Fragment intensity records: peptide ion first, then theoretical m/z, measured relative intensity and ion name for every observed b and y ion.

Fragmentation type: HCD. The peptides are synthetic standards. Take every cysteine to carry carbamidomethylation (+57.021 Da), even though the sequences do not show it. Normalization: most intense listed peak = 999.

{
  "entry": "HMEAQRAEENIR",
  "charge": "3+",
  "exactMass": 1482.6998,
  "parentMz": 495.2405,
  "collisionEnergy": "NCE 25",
  "ms2": [[175.119, 40, "y1"], [269.107, 180, "b2"], [377.177, 19, "b6++"], [398.149, 16, "b3"], [402.246, 21, "y3"], [477.217, 34, "b8++"], [508.268, 18, "y8++"], [531.289, 34, "y4"], [541.738, 27, "b9++"], [543.786, 111, "y9++"], [598.759, 75, "b10++"], [608.307, 730, "y10++"], [655.301, 27, "b11++"], [660.331, 20, "y5"], [673.828, 999, "y11++"], [731.368, 23, "y6"]]
}

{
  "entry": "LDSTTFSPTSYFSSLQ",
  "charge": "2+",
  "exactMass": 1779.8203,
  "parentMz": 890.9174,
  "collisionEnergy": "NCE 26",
  "ms2": [[147.076, 999, "y1"], [229.118, 54, "b2"], [260.160, 369, "y2"], [316.150, 49, "b3"], [347.193, 99, "y3"], [434.225, 140, "y4"], [581.293, 180, "y5"], [665.314, 224, "b6"], [744.356, 82, "y6"], [752.346, 220, "b7"], [831.388, 59, "y7"], [932.436, 39, "y8"], [950.447, 48, "b9"], [1029.489, 531, "y9"], [1037.479, 43, "b10"], [1116.521, 259, "y10"], [1200.542, 118, "b11"], [1263.589, 36, "y11"], [1347.610, 47, "b12"], [1364.637, 13, "y12"], [1434.642, 23, "b13"], [1521.674, 26, "b14"], [1634.758, 25, "b15"]]
}

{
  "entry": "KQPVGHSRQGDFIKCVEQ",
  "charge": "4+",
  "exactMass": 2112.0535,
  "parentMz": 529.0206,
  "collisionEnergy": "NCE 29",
  "ms2": [[147.076, 999, "y1"], [257.161, 80, "b2"], [276.119, 44, "y2"], [324.185, 29, "b6++"], [397.539, 134, "b11+++"], [446.562, 55, "b12+++"], [484.257, 48, "b13+++"], [510.303, 13, "b5"], [580.298, 92, "b15+++"], [595.805, 111, "b11++"], [613.321, 277, "b16+++"], [619.641, 89, "y16+++"], [656.335, 366, "b17+++"], [663.313, 131, "y5"], [669.339, 258, "b12++"], [725.881, 279, "b13++"], [733.856, 35, "y12++"], [734.394, 85, "b7"], [776.397, 32, "y6"], [789.929, 97, "b14++"], [830.897, 29, "y14++"], [919.478, 40, "b16++"]]
}

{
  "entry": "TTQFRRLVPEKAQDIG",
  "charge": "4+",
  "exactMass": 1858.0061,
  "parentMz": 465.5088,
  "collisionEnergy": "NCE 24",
  "ms2": [[189.123, 15, "y2"], [203.103, 12, "b2"], [461.269, 35, "y12+++"], [501.796, 51, "b8++"], [519.295, 42, "b13+++"], [552.978, 25, "y14+++"], [557.637, 999, "b14+++"], [586.660, 84, "y15+++"], [595.332, 113, "b15+++"], [614.844, 33, "b10++"], [678.891, 14, "b11++"], [714.410, 14, "b12++"], [778.439, 21, "b13++"], [835.952, 12, "b14++"]]
}

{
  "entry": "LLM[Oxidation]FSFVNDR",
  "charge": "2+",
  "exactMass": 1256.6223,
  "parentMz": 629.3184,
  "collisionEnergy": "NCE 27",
  "ms2": [[175.119, 95, "y1"], [227.175, 277, "b2"], [290.146, 32, "y2"], [374.211, 351, "b3"], [404.189, 173, "y3"], [442.717, 4, "y7++"], [503.257, 204, "y4"], [516.234, 416, "y8++"], [521.279, 34, "b4"], [572.776, 190, "y9++"], [608.311, 29, "b5"], [650.326, 335, "y5"], [737.358, 705, "y6"], [755.380, 8, "b6"], [854.448, 7, "b7"], [884.426, 999, "y7"], [1031.462, 542, "y8"], [1144.546, 32, "y9"]]
}

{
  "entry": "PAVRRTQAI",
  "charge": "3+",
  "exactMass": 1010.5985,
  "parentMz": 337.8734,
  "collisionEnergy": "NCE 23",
  "ms2": [[132.102, 51, "y1"], [169.097, 12, "b2"], [203.139, 14, "y2"], [290.688, 5, "b5++"], [331.198, 1, "y3"], [341.211, 15, "b6++"], [372.727, 3, "y6++"], [405.241, 122, "b7++"], [422.262, 151, "y7++"], [432.245, 33, "y4"], [440.759, 254, "b8++"], [457.780, 999, "y8++"], [588.346, 2, "y5"], [809.474, 1, "b7"]]
}

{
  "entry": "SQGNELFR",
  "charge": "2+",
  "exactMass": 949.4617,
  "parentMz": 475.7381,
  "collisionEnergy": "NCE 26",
  "ms2": [[175.119, 59, "y1"], [216.098, 286, "b2"], [273.119, 28, "b3"], [322.187, 93, "y2"], [387.162, 6, "b4"], [432.222, 23, "y7++"], [435.271, 95, "y3"], [516.205, 7, "b5"], [564.314, 61, "y4"], [678.357, 81, "y5"], [735.378, 999, "y6"], [863.437, 7, "y7"]]
}